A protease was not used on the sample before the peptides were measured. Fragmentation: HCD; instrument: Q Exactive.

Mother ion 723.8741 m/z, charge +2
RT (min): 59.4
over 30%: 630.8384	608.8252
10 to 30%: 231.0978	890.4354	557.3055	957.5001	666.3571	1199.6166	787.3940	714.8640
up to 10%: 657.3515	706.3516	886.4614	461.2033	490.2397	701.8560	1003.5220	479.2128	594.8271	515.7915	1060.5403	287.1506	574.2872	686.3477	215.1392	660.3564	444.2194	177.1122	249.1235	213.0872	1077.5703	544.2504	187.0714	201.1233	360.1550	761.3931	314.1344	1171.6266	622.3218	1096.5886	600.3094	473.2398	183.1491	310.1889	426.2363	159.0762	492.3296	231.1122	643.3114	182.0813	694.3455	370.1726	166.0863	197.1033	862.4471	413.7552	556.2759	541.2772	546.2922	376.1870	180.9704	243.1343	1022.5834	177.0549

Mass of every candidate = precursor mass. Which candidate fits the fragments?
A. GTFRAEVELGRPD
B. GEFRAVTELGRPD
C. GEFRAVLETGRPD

Option B.

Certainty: 90%
Assignments:
a2	159.0762
b2	187.0714
int. VT	201.1233
y2-H2O	213.0872
int. EL-CO	215.1392
y2	231.0978
int. EL	243.1343
y3-NH3	370.1726
y4	444.2194
b4	490.2397
b5-NH3	544.2504
y5	557.3055
b11-NH3^2	600.3094
b11^2	608.8252
y11-NH3^2	622.3218
y11^2	630.8384
b12^2	657.3515
y6	686.3477
precursor-H2O^2	714.8640
b7	761.3931
y7	787.3940
a8	862.4471
y8	886.4614
b8	890.4354
y9	957.5001
b9	1003.5220
b10	1060.5403
b11-NH3	1199.6166